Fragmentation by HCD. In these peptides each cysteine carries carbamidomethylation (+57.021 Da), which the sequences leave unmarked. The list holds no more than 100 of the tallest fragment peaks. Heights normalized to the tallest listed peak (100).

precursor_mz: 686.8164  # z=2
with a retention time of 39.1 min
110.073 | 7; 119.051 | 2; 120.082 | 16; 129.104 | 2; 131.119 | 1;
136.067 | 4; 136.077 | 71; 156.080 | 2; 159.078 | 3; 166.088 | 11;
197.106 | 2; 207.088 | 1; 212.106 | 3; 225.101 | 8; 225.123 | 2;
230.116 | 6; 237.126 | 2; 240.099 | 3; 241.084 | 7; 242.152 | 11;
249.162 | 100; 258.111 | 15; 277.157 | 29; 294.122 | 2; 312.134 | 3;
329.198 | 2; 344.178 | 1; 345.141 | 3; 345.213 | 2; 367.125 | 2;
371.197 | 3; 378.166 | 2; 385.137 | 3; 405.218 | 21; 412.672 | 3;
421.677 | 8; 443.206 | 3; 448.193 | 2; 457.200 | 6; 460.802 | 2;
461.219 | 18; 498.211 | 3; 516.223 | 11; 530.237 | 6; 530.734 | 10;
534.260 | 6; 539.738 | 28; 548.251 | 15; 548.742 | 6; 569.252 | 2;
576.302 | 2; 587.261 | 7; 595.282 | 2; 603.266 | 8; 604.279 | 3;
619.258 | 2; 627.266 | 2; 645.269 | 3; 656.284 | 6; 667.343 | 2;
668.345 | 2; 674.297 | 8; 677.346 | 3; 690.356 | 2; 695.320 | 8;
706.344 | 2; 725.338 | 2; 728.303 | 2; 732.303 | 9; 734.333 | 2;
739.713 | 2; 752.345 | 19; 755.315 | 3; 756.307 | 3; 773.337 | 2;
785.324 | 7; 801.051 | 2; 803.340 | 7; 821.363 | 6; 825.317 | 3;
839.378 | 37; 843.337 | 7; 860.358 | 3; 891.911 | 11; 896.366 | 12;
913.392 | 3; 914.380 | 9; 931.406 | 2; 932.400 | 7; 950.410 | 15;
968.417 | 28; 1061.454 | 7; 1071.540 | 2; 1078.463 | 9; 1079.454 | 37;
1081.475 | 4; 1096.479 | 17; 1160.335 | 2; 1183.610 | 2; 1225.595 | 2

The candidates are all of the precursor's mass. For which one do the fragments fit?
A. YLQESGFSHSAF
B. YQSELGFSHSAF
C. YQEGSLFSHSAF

It is A, YLQESGFSHSAF.

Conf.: 99%
Annotation: {"110.073": "imm(H)", "120.082": "imm(F)", "136.077": "imm(Y)", "159.078": "SA internal", "166.088": "y1", "197.106": "SH-CO internal", "207.088": "SH-H2O internal", "225.101": "SH internal", "230.116": "QE-CO internal", "237.126": "y2", "240.099": "QE-H2O internal", "242.152": "LQ internal", "249.162": "a2", "258.111": "QE internal", "277.157": "b2", "294.122": "SHS-H2O internal", "312.134": "SHS internal", "371.197": "LQE internal", "405.218": "b3", "443.206": "y4-H2O", "461.219": "y4", "530.237": "y5-H2O", "534.260": "b4", "539.738": "y10-H2O++", "548.251": "y5", "548.742": "y10++", "604.279": "b11++", "695.320": "y6", "734.333": "y7-H2O", "752.345": "y7", "821.363": "y8-H2O", "839.378": "y8", "950.410": "y9-H2O", "968.417": "y9", "1078.463": "y10-H2O", "1079.454": "y10-NH3", "1096.479": "y10"}